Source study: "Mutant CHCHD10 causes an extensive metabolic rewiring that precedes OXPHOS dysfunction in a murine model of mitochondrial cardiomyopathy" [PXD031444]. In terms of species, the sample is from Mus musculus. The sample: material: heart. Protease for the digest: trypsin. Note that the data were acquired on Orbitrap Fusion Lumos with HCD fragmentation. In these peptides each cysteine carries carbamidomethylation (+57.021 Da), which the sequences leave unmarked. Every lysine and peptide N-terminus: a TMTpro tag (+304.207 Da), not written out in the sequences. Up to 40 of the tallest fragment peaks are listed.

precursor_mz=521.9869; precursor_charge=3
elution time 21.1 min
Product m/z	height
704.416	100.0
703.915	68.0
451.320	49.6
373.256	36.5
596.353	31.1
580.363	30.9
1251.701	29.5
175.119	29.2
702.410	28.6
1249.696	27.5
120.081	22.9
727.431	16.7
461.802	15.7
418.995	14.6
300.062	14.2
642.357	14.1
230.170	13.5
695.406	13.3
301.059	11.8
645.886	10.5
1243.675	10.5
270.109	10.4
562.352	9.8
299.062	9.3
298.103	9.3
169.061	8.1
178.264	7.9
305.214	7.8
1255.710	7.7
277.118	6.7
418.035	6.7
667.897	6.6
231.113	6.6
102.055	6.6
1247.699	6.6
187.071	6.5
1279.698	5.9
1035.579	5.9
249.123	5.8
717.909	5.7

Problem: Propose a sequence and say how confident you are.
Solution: ANKPGDVVR - 99%

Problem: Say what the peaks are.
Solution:
175.119	y(1)
305.214	whole tag
373.256	y(3)
461.802	b(3)(2+)
596.353	b(6)(2+)
642.357	y(6)
645.886	b(7)(2+)

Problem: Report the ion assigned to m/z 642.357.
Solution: At m/z 642.357 the ion is y(6), which denotes the last 6 residues (PGDVVR), charge 1+.

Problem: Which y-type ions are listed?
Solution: y1, y3 and y6.